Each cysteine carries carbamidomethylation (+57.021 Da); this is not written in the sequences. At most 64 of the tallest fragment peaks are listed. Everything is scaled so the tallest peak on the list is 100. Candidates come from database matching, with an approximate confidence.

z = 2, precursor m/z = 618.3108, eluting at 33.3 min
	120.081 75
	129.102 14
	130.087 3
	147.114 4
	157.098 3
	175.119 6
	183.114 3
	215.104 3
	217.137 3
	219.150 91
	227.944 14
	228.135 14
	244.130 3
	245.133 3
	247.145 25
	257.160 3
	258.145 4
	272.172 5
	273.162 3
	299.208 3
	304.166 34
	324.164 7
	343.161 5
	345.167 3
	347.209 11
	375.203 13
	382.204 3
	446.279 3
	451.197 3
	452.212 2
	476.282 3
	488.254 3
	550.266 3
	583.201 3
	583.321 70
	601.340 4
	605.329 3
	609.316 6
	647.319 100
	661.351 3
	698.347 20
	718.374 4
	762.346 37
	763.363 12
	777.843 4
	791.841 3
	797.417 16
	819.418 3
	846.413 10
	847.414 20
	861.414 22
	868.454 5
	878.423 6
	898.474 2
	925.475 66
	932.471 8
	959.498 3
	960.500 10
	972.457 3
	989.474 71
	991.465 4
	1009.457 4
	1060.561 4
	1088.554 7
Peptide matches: {"FVGAVDPVM[+15.9949]ER": "99%"}
Theoretical neutral mass: 1234.6016 Da
Precursor mass error: +4.4 ppm
Intensity explained: 79%
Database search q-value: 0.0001
Precursor neutral mass: 1234.607 Da
Labelled peaks: y1 (175.119); y3 (451.197); y4 (550.266); y5 (647.319); y5^2+ (324.164); y6 (762.346); y7 (861.414); y9 (989.474); b2 (247.145); b3 (304.166); b4 (375.203); y5-CH4SO (583.321); y6-CH4SO (698.347); y7-CH4SO (797.417); y8-CH4SO (868.454); y9-CH4SO (925.475); a2 (219.150); a4 (347.209); int(VG-CO) (129.102); int(VG) (157.098); int(VD) (215.104); int(VGA) (228.135); int(GAVD) (343.161); Imm-F (120.081)

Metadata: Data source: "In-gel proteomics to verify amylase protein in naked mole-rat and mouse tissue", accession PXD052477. The study's record names Mus musculus and Heterocephalus glaber. Sample conditions: extract: in-gel tryptic digest. The sample was digested using trypsin. Instrument: Orbitrap Exploris 480 (fragmentation by HCD).